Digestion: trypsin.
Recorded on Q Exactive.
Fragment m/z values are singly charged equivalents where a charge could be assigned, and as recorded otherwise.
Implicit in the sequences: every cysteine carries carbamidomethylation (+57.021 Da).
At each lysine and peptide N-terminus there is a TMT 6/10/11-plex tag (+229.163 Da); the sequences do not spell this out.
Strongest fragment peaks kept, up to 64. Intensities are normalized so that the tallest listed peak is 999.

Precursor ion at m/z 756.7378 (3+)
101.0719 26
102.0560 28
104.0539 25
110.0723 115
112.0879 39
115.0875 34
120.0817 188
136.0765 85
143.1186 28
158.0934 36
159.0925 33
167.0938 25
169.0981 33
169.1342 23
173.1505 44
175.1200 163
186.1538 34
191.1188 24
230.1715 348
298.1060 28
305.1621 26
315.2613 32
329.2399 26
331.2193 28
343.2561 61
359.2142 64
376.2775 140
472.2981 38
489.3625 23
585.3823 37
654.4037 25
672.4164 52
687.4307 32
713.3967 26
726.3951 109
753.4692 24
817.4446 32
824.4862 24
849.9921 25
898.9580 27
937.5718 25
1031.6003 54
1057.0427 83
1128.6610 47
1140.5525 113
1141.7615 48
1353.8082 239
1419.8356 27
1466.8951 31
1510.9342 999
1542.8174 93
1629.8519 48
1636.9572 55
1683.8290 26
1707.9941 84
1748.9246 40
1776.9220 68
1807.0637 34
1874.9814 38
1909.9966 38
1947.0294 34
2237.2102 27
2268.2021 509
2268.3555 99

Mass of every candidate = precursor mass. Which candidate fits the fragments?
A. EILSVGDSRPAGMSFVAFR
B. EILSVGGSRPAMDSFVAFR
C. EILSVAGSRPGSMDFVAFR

B, i.e. EILSVGGSRPAMDSFVAFR.

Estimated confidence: very strong
Peak annotations: 102.0560 is E immonium, 104.0539 is M immonium, 112.0879 is R-NH3 immonium, 120.0817 is F immonium, 158.0934 is y1-NH3, 175.1200 is y1, 230.1715 is cleaved tag, 305.1621 is y2-NH3, 331.2193 is a1, 359.2142 is b1, 472.2981 is b2, 585.3823 is b3, 654.4037 is b4-H2O, 672.4164 is b4, 726.3951 is y6, 753.4692 is b5-H2O, 898.9580 is y17++, 1128.6610 is b9, 1140.5525 is y10, 1542.8174 is b13, 1629.8519 is b14, 1683.8290 is y16, 1748.9246 is a15, 1776.9220 is b15, 1909.9966 is y18, 1947.0294 is b17, 2268.2021 is precursor